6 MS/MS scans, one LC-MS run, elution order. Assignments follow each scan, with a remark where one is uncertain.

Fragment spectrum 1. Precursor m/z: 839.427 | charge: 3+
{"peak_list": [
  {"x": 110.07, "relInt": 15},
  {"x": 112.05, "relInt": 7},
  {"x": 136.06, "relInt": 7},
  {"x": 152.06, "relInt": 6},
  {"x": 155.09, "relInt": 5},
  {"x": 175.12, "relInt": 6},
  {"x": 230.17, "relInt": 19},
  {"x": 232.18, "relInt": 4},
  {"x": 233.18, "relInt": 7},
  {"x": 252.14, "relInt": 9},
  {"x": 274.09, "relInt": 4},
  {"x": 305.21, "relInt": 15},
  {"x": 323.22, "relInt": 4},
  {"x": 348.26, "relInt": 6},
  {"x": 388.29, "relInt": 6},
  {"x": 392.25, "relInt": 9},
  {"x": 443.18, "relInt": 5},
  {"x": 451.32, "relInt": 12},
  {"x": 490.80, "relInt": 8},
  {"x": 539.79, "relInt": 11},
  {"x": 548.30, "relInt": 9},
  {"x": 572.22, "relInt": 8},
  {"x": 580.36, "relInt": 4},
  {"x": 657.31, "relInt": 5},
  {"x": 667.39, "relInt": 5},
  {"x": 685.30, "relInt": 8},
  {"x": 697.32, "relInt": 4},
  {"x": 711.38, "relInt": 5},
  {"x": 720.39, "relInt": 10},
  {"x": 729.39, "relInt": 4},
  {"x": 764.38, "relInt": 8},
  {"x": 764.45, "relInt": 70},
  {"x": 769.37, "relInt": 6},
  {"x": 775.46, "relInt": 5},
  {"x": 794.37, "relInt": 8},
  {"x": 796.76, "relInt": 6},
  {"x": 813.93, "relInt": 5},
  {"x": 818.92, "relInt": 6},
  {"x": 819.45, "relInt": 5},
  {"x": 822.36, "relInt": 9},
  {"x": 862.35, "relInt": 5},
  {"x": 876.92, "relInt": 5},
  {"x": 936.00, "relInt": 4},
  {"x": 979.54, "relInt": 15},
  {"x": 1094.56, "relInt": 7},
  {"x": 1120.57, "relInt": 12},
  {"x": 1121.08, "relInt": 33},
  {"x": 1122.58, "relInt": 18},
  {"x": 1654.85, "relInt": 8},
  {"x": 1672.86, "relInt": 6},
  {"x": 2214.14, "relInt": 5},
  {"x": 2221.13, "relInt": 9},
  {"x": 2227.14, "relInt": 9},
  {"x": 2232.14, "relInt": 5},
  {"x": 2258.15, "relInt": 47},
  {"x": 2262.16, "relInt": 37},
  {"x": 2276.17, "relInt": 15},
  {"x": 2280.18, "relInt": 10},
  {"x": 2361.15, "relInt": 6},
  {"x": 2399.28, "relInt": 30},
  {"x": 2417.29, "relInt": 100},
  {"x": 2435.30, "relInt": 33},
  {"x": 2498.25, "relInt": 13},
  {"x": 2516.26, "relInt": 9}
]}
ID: (tmtpro)-SSS(ph)TDQK(tmtpro)DSQPSEK(tmtpro)
Probability: 0.60
Competing matches: (tmtpro)-SS(ph)STDQK(tmtpro)DSQPSEK(tmtpro) 0.35
Localization is not certain.
Annotated peaks, assuming the first:
- 305.21: tag ion
- 392.25: b1
- 451.32: y1
- 548.30: b3-H3PO4
- 580.36: y2
- 667.39: y3
- 720.39: b8-H3PO4++
- 764.38: b5-H3PO4
- 764.45: y4
- 769.37: b8++
- 819.45: y9-NH3++
- 862.35: b5
- 876.92: b10++
- 936.00: y11++
- 979.54: y6
- 1094.56: y7
- 1654.85: b10-H3PO4
- 2516.26: precursor

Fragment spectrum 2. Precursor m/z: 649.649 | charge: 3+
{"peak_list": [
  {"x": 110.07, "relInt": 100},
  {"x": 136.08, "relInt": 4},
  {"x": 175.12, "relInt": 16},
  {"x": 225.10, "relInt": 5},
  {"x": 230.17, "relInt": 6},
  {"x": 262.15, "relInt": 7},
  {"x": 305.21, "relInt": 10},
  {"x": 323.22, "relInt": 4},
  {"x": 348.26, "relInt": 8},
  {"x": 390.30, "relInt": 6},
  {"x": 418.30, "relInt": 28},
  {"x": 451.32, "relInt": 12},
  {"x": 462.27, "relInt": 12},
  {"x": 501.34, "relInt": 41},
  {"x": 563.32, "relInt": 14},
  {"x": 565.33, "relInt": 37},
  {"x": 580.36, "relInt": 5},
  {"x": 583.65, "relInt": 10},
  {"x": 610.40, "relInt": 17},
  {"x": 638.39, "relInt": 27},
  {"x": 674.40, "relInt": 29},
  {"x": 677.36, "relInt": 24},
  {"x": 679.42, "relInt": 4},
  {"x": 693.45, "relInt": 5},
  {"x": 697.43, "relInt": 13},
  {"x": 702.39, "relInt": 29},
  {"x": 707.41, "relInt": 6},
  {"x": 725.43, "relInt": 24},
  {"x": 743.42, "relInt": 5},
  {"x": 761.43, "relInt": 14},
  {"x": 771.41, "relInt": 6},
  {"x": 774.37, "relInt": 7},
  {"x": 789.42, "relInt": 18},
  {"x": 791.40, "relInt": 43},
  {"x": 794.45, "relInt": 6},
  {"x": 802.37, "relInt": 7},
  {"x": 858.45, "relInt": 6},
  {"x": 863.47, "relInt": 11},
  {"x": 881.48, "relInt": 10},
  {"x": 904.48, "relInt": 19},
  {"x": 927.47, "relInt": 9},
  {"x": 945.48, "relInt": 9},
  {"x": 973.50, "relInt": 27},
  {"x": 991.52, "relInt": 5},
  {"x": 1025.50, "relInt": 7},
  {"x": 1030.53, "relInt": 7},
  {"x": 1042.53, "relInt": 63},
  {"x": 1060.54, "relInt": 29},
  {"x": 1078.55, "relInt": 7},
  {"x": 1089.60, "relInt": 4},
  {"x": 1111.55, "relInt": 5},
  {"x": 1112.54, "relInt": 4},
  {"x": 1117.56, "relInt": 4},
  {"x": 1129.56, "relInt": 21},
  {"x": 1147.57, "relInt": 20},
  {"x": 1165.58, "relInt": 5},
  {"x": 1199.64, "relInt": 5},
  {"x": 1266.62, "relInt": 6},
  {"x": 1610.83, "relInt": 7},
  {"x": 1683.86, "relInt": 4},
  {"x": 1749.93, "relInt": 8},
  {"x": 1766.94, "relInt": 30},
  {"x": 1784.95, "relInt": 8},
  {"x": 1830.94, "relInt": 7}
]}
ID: (tmtpro)-LM(ox)HSS(ph)SLNNTSISR
Probability: 0.65
Competing matches: (tmtpro)-LM(ox)HSSS(ph)LNNTSISR 0.30
Localization is not certain.
Annotated peaks, assuming the first:
- 110.07: imm(H)
- 175.12: y1
- 225.10: int(HS)
- 262.15: y2
- 305.21: tag ion
- 390.30: a1
- 418.30: b1
- 462.27: y4
- 501.34: b2-CH4SO
- 563.32: y5
- 565.33: b2
- 638.39: b3-CH4SO
- 674.40: a3
- 677.36: y6
- 702.39: b3
- 725.43: b4-CH4SO
- 761.43: a4
- 771.41: b4-H2O
- 774.37: y7-NH3
- 789.42: b4
- 791.40: y7
- 858.45: b5-H3PO4
- 904.48: y8
- 945.48: b6-H3PO4
- 973.50: y9-H2O
- 991.52: y9
- 1060.54: y10-H3PO4
- 1147.57: y11-H3PO4

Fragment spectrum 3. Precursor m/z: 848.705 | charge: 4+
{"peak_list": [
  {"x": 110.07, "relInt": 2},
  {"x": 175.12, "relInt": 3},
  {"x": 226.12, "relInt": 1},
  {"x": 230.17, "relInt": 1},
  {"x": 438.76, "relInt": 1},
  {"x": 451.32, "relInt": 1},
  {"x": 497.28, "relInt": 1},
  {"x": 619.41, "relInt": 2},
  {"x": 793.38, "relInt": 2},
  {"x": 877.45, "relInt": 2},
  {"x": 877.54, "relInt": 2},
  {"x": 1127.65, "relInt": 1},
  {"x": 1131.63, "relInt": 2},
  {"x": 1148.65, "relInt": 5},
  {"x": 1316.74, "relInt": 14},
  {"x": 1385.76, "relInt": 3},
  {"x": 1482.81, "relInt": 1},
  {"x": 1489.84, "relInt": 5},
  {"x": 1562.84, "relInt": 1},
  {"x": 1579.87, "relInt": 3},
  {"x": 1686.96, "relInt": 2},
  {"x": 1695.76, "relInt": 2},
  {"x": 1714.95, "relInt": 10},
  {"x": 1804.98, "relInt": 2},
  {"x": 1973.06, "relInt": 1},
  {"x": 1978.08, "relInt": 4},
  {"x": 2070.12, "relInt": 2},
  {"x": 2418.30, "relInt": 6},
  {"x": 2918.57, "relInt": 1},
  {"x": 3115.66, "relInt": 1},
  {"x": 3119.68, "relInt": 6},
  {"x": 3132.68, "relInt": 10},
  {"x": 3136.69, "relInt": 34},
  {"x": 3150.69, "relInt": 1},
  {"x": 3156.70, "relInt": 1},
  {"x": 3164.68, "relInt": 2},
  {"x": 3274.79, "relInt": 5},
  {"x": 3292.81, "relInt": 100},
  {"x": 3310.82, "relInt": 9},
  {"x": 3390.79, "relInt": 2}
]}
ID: (tmtpro)-AATATRPPGPPPAPQPPS(ph)PAPSSPPRPALAR
Probability: 0.90
Modified residues: a TMTpro tag on the N-terminus and phosphorylation on S18
Formula: C142[13C]7H241N42[15N]2O44P
Bond coverage: 8 of 30
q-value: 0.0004
Annotated peaks:
- 175.12: y1
- 438.76: b6++
- 877.54: y8
- 1127.65: b9
- 1131.63: y11-NH3
- 1148.65: y11
- 1316.74: y13
- 1385.76: y14-H3PO4
- 1482.81: y15-H3PO4
- 1489.84: b13
- 1579.87: y16-H3PO4
- 1686.96: a15
- 1714.95: b15
- 1804.98: y18-H3PO4
- 1973.06: y20-H3PO4
- 1978.08: b18-H3PO4
- 2070.12: y21-H3PO4
- 2418.30: y25-H3PO4
- 2918.57: y30-H3PO4
- 3119.68: b30-H3PO4

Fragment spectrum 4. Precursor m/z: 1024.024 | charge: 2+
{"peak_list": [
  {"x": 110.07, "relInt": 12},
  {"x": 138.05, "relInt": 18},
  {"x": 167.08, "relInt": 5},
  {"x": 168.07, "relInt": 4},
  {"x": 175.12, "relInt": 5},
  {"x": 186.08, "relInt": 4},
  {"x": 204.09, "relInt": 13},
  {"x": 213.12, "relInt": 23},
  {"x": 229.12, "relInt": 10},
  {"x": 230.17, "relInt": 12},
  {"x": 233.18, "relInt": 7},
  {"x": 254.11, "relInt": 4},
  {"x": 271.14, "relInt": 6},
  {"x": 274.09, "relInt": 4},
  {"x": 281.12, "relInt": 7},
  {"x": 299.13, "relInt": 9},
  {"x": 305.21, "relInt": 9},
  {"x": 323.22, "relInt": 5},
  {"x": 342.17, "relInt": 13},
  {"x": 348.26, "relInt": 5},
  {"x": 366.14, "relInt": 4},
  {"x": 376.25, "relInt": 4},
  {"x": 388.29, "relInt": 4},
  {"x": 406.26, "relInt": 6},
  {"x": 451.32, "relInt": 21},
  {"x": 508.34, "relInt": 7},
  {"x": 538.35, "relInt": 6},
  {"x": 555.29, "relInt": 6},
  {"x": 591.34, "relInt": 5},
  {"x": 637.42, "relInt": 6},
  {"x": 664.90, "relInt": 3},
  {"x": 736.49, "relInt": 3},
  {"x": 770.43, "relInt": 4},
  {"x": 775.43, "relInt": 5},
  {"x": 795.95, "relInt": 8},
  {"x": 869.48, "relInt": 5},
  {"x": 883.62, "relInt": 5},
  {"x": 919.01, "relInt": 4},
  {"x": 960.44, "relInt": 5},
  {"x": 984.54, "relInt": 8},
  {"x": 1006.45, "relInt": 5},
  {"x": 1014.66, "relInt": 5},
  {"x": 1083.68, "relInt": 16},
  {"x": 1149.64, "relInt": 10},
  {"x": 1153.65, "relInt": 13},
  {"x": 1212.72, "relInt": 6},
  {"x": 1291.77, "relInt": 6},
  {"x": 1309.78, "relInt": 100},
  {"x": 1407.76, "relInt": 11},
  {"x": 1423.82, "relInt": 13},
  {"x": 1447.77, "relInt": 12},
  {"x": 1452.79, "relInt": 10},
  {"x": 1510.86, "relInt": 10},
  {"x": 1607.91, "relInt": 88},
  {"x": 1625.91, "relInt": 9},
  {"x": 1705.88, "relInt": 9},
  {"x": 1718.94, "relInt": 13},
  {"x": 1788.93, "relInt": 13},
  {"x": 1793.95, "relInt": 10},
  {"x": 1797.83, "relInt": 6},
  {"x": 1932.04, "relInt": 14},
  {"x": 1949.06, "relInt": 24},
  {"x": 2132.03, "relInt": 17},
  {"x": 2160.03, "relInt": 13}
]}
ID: (ac)-AVEPSNPES(ph)MK(tmtpro)K(tmtpro)
Probability: 0.99
Modified residues: acetylation on the N-terminus, phosphorylation on S9, a TMTpro tag on K11 and a TMTpro tag on K12
Formula: C73[13C]14H146N17[15N]4O30PS
Bond coverage: 6 of 11
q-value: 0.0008
Annotated peaks:
- 213.12: b2
- 229.12: int(VE)
- 281.12: int(PSN-H2O)
- 299.13: int(PSN)
- 305.21: tag ion
- 342.17: b3
- 451.32: y1
- 883.62: y2
- 1014.66: y3
- 1083.68: y4-H3PO4
- 1212.72: y5-H3PO4
- 1309.78: y6-H3PO4
- 1407.76: y6
- 1423.82: y7-H3PO4
- 1510.86: y8-H3PO4
- 1607.91: y9-H3PO4
- 1705.88: y9

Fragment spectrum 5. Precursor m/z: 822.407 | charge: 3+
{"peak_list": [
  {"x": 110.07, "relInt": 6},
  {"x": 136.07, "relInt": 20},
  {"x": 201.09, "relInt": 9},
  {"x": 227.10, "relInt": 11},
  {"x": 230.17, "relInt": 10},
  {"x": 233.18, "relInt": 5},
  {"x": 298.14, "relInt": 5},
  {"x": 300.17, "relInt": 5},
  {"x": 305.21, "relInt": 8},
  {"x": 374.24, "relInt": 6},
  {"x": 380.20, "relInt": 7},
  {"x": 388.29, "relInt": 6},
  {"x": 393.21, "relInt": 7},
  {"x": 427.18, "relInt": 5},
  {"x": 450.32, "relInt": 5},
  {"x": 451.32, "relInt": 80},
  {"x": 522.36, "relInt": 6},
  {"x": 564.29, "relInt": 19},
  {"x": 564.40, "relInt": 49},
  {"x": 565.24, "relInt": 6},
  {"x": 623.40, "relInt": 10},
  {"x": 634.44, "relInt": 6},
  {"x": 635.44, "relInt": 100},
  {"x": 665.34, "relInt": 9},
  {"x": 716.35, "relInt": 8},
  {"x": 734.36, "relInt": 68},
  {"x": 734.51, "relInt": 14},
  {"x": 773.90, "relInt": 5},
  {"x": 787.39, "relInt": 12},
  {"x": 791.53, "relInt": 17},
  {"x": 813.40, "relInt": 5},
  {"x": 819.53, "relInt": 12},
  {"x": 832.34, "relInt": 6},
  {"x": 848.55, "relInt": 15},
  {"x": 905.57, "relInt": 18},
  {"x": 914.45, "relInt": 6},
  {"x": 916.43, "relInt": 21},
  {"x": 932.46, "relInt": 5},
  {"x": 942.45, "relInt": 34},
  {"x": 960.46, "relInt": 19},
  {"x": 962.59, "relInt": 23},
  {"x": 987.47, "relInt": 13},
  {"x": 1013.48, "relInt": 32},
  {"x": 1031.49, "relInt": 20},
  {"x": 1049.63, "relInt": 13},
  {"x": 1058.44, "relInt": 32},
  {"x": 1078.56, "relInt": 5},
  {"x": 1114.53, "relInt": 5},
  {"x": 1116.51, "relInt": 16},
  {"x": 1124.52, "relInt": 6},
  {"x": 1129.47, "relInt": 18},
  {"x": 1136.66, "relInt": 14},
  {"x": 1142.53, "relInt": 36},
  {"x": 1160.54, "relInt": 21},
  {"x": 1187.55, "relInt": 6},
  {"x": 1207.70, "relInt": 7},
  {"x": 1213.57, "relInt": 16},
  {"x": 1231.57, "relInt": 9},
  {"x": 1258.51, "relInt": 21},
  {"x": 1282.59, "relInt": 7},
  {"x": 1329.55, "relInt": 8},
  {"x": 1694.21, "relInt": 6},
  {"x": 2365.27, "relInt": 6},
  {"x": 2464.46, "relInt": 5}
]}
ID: (tmtpro)-GSDTS(ph)PEAEASSGGGGVALK(tmtpro)
Probability: 0.98
Modified residues: a TMTpro tag on the N-terminus, phosphorylation on S5 and a TMTpro tag on K20
Formula: C87[13C]14H168N23[15N]4O41P
Bond coverage: 16 of 19
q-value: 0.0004
Annotated peaks:
- 201.09: int(EA)
- 227.10: int(PE)
- 298.14: int(PEA)
- 305.21: tag ion
- 427.18: int(PEAE)
- 451.32: y1
- 564.29: b3
- 564.40: y2
- 635.44: y3
- 665.34: b4
- 734.36: b5-H3PO4
- 734.51: y4
- 791.53: y5
- 832.34: b5
- 848.55: y6
- 905.57: y7
- 942.45: y17-H2O++
- 960.46: b7-H3PO4
- 962.59: y8
- 1031.49: b8-H3PO4
- 1049.63: y9
- 1058.44: b7
- 1129.47: b8
- 1136.66: y10
- 1160.54: b9-H3PO4
- 1207.70: y11
- 1231.57: b10-H3PO4
- 1258.51: b9
- 1329.55: b10

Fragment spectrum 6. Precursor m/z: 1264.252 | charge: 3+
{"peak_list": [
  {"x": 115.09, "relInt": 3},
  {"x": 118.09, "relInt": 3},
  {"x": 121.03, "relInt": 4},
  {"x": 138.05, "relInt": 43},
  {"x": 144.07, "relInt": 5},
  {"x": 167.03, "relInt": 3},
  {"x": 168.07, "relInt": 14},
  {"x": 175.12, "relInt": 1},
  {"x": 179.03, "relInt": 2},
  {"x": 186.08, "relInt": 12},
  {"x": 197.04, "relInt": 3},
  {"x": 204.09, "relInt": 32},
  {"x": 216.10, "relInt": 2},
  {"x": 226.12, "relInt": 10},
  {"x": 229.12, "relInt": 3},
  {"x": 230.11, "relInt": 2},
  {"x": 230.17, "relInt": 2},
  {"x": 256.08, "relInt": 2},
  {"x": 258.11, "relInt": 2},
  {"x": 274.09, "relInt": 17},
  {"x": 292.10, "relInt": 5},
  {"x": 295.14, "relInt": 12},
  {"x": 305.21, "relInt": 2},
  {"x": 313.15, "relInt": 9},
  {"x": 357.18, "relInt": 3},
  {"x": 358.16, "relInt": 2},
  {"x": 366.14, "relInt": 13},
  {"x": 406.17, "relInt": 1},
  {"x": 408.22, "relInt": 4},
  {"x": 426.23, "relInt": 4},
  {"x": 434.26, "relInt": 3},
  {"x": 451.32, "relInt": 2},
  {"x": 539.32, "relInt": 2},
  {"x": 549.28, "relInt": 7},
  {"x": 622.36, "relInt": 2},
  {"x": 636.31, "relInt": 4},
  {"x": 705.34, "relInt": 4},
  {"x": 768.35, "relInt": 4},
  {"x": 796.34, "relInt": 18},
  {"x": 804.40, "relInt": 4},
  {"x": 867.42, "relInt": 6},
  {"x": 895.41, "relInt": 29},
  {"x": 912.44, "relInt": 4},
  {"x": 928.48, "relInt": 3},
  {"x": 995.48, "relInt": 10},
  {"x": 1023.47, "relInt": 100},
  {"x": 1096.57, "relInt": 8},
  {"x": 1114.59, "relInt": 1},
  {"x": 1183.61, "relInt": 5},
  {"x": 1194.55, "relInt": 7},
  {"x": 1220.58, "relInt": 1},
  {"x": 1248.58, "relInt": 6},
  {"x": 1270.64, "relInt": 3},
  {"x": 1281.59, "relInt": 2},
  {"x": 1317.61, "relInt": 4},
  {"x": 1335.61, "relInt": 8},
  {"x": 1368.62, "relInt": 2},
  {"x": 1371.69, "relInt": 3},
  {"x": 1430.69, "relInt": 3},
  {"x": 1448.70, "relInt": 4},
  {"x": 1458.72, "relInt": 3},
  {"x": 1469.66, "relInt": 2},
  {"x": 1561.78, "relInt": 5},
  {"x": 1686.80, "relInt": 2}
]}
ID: (tmtpro)-EDSC(cam)VQPQSLLTSQENNSTSSPARNS(ph)LTQEV
Probability: 0.75
Competing matches: (tmtpro)-EDSC(cam)VQPQSLLTSQENNSTSSPARNSLT(ph)QEV 0.20
Localization is not certain.
Annotated peaks, assuming the first:
- 118.09: y1
- 216.10: int(QS)
- 226.12: int(QP)
- 229.12: y2-H2O
- 230.11: int(TQ)
- 258.11: int(QE)
- 295.14: int(PQS-H2O)
- 305.21: tag ion
- 313.15: int(PQS)
- 357.18: y3-H2O
- 358.16: y3-NH3
- 426.23: int(PQSL)
- 434.26: b1
- 539.32: int(PQSLL)
- 549.28: b2
- 636.31: b3
- 768.35: a4
- 796.34: b4
- 867.42: a5
- 895.41: b5
- 928.48: y8-H3PO4
- 995.48: a6
- 1023.47: b6
- 1096.57: y10-H3PO4
- 1183.61: y11-H3PO4
- 1194.55: y10
- 1220.58: a8
- 1248.58: b8
- 1270.64: y12-H3PO4
- 1281.59: y11
- 1317.61: b9-H2O
- 1335.61: b9
- 1368.62: y12
- 1371.69: y13-H3PO4
- 1430.69: b10-H2O
- 1448.70: b10
- 1458.72: y14-H3PO4
- 1469.66: y13
- 1561.78: b11
- 1686.80: y16-H3PO4

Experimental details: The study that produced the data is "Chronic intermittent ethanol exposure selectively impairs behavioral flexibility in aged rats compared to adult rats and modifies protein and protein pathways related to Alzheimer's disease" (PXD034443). The sample was obtained from Rattus norvegicus. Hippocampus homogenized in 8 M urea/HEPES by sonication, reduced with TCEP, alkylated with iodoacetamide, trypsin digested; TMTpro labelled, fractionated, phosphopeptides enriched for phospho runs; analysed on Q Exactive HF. The sample: material: hippocampus; time: aged (70 weeks old at start); extract: phosphopeptide enrichment; tmt mix: ethanol gavage and water gavage rats; fraction: 4. Digestion of the proteins employed trypsin. Spectra were acquired on Q Exactive HF.